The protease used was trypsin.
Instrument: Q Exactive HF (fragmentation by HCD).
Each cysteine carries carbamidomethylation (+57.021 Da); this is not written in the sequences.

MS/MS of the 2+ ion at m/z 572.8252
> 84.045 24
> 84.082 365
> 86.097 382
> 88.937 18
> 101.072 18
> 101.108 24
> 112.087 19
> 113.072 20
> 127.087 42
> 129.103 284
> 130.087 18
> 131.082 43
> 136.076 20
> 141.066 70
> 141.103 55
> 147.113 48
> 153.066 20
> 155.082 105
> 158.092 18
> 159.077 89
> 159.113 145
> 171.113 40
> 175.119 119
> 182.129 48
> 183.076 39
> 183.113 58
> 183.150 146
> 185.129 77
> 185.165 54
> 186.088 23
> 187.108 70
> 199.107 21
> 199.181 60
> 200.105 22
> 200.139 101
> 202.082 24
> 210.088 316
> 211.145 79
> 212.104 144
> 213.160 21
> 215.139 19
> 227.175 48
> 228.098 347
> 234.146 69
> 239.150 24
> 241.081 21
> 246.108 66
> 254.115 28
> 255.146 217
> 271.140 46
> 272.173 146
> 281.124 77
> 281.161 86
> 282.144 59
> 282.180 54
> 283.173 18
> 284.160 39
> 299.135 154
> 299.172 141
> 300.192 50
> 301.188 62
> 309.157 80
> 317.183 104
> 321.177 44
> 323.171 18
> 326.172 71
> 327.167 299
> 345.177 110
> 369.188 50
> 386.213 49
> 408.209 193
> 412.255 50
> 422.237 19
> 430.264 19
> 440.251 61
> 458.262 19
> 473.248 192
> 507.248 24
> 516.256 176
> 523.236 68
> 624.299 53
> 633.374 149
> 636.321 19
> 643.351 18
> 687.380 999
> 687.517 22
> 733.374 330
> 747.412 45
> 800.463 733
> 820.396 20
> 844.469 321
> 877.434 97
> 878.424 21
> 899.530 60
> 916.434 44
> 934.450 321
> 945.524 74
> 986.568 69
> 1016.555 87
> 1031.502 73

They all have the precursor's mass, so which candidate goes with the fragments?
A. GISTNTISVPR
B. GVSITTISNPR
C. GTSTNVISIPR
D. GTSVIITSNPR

D, sequence GTSVIITSNPR.

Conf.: 99%
Ion assignments: imm. L/I at 86.097, imm. R-NH3 at 112.087, a(2) at 131.082, b(2)-H2O at 141.066, y(1)-NH3 at 158.092, b(2) at 159.077, int SV-CO at 159.113, y(1) at 175.119, int VI-CO at 185.165, int SV at 187.108, int II-CO at 199.181, int SN at 202.082, int NP at 212.104, int VI at 213.160, int IT at 215.139, int II at 227.175, b(3)-H2O at 228.098, b(3) at 246.108, y(2)-NH3 at 255.146, y(2) at 272.173, int SNP-H2O at 281.124, int SVI-H2O at 282.180, int SNP at 299.135, int SVI at 300.192, a(4) at 317.183, b(4)-H2O at 327.167, b(4) at 345.177, y(3)-NH3 at 369.188, y(3) at 386.213, a(5) at 430.264, b(5)-H2O at 440.251, b(5) at 458.262, y(4) at 473.248, y(6) at 687.380, y(7) at 800.463, y(8) at 899.530, y(9) at 986.568